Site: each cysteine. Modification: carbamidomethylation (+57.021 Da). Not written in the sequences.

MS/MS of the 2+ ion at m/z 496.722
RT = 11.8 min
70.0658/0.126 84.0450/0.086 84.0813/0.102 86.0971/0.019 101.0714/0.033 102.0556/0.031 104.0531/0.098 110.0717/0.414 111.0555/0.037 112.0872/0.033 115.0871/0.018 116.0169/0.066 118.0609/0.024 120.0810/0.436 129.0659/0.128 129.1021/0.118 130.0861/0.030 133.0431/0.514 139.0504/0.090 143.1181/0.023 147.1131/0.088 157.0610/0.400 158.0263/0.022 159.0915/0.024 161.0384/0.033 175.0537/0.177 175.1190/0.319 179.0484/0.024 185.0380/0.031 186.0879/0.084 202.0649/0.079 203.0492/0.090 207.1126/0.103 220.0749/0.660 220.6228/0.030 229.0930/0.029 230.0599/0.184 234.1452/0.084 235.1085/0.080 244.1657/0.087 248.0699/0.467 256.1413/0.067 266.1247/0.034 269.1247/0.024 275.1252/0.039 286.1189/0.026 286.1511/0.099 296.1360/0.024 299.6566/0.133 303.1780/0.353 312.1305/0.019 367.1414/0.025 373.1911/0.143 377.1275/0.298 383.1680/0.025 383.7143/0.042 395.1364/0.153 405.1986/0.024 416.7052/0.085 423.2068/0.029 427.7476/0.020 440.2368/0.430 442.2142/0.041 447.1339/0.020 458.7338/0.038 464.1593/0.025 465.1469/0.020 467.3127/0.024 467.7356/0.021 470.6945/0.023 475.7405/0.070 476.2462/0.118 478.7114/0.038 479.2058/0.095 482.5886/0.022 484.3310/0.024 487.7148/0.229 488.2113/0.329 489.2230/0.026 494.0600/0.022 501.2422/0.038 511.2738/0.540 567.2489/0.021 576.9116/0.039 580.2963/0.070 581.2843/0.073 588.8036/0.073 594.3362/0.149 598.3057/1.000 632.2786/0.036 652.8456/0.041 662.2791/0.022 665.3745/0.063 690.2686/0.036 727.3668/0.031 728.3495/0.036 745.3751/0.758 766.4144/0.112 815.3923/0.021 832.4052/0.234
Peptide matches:
1. CSFSAHQR (almost certain)
Explained intensity: 70%
Backbone bonds with an ion: 7 of 7
Protein: Zinc finger protein 687 (ZNF687, Q8N1G0)
Stretches of unproven order: none
Annotation: 598.3057 (y5), 745.3751 (y6), 220.0749 (a2), 511.2738 (y4), 133.0431 (a1), 248.0699 (b2), 120.0810 (immonium F), 440.2368 (y3), 110.0717 (immonium H), 303.1780 (y2), 488.2113 (prec-NH3++), 175.1190 (y1), 377.1275 (b3-H2O), 832.4052 (y7), 487.7148 (prec-H2O++), 230.0599 (b2-H2O), 395.1364 (b3), 373.1911 (y6++), 299.6566 (y5++), 207.1126 (internal SF-CO), 286.1511 (y2-NH3), 84.0450 (immonium Q-NH3), 416.7052 (y7++), 235.1085 (internal SF), 581.2843 (y5-NH3), 580.2963 (y5-H2O), 256.1413 (y4++), 690.2686 (b6), 728.3495 (y6-NH3), 266.1247 (internal HQ), 101.0714 (immonium Q), 112.0872 (immonium R-NH3), 727.3668 (y6-H2O), 423.2068 (y3-NH3), 464.1593 (b4-H2O), 367.1414 (a3), 296.1360 (internal SAH)

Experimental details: The biological source of the sample is Homo sapiens. Proteins were proteolysed with trypsin. Tandem mass spectra were obtained by HCD.